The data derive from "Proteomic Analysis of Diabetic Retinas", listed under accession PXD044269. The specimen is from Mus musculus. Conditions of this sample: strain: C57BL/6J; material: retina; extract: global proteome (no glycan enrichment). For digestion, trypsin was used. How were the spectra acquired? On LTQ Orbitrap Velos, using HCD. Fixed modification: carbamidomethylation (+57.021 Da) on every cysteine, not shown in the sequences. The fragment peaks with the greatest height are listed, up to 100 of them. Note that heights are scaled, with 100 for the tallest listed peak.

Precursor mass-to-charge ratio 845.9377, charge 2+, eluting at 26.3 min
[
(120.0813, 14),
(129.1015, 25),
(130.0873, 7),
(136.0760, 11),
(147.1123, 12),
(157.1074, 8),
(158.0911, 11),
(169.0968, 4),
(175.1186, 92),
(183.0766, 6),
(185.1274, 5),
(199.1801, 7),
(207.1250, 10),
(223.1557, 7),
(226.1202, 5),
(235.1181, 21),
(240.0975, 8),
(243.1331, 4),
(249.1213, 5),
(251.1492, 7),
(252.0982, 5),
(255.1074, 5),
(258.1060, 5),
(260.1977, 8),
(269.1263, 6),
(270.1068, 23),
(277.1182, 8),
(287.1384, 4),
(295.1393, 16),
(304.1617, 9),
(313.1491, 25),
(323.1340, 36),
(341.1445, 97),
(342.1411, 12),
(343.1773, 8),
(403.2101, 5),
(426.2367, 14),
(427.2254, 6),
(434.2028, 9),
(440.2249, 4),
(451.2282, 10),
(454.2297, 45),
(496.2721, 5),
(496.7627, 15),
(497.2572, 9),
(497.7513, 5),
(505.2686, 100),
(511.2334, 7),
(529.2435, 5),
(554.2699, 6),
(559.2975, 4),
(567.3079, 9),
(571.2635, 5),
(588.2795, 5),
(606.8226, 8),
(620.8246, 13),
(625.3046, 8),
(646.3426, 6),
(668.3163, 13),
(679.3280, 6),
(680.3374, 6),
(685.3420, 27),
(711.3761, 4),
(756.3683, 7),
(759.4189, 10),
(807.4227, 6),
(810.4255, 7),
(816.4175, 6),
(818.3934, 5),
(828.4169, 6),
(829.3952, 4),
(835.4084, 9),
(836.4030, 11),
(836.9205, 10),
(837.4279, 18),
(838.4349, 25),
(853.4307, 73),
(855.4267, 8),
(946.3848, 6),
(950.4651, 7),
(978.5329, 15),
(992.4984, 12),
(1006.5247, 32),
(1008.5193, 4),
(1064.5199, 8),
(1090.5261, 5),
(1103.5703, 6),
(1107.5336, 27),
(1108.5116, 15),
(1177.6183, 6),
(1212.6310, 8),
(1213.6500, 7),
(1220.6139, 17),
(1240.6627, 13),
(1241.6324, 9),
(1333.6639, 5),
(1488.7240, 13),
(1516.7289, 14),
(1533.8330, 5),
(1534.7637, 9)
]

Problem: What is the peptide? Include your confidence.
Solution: [Gln->pyro-Glu]-QASALIDRPAPHFER, high, 99%

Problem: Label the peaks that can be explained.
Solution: {"175.1186": "y(1) +R", "304.1617": "y(2) +E", "451.2282": "y(3) +F", "588.2795": "y(4) +H", "685.3420": "y(5) +P", "756.3683": "y(6) +A", "853.4307": "y(7) +P", "427.2254": "y(7) 2+", "505.2686": "y(8) 2+ +R", "711.3761": "y(12) 2+", "183.0766": "b(2) +[Gln->pyro-Glu]-QA", "270.1068": "b(3) +S", "341.1445": "b(4) +A", "454.2297": "b(5) +L", "567.3079": "b(6) +I", "838.4349": "b(8) +DR", "1006.5247": "b(10) +PA", "1103.5703": "b(11) +P", "1240.6627": "b(12) +H", "620.8246": "b(12) 2+", "1516.7289": "b(14) +FE", "157.1074": "y(1)-H2O", "158.0911": "y(1)-NH3", "287.1384": "y(2)-NH3", "434.2028": "y(3)-NH3", "571.2635": "y(4)-NH3", "668.3163": "y(5)-NH3", "835.4084": "y(7)-H2O", "836.4030": "y(7)-NH3", "992.4984": "y(8)-NH3", "496.2721": "y(8)-H2O 2+", "496.7627": "y(8)-NH3 2+", "1107.5336": "y(9)-NH3", "554.2699": "y(9)-NH3 2+", "1220.6139": "y(10)-NH3", "252.0982": "b(3)-H2O", "323.1340": "b(4)-H2O", "313.1491": "a(4)", "426.2367": "a(5)", "978.5329": "a(10)", "836.9205": "parent-H2O 2+", "837.4279": "parent-NH3 2+", "169.0968": "internal PA", "185.1274": "internal AL", "207.1250": "internal PH-CO", "235.1181": "internal PH", "249.1213": "internal FE-CO", "277.1182": "internal FE", "403.2101": "internal PAPH", "440.2249": "internal DRPA", "120.0813": "immonium F"}

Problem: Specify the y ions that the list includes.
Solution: y1, y2, y3, y4, y5, y6, y7, y8 and y12.